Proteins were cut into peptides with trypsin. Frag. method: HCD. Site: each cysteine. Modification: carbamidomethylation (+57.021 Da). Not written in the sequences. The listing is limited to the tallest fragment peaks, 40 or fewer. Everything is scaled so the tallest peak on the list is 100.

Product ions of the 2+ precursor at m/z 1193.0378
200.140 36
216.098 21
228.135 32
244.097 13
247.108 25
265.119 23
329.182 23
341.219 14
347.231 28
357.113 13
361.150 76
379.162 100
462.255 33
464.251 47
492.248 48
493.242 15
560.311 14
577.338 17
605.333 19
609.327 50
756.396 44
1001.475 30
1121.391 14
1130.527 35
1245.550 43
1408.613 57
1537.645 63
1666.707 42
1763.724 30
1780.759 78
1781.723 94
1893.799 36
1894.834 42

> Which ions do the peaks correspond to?
- y3 +SLK, 347.231
- y4 +D, 462.255
- y5 +F, 609.327
- y6 +F, 756.396
- y8 +NM, 1001.475
- y9 +E, 1130.527
- y10 +D, 1245.550
- y11 +Y, 1408.613
- y12 +E, 1537.645
- y13 +E, 1666.707
- y14 +N, 1780.759
- y15 +L, 1893.799
- b2 +YT, 265.119
- b3 +N, 379.162
- b4 +L, 492.248
- b5 +L, 605.333
- y14-NH3, 1763.724
- b2-H2O, 247.108
- b3-H2O, 361.150
- a4, 464.251
- a5, 577.338
- internal NL-CO, 200.140
- internal TN, 216.098
- internal NL, 228.135
- internal TNL, 329.182
- internal NLL, 341.219

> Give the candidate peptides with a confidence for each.
1. YTNLLNEEYDENMFFDSLK [99%]

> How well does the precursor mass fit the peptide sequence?
Error +3.9 ppm vs. calculated m/z 1193.0332.

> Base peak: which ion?
For m/z 379.162, the assignment is b3: the first 3 residues (YTN), charge 1+.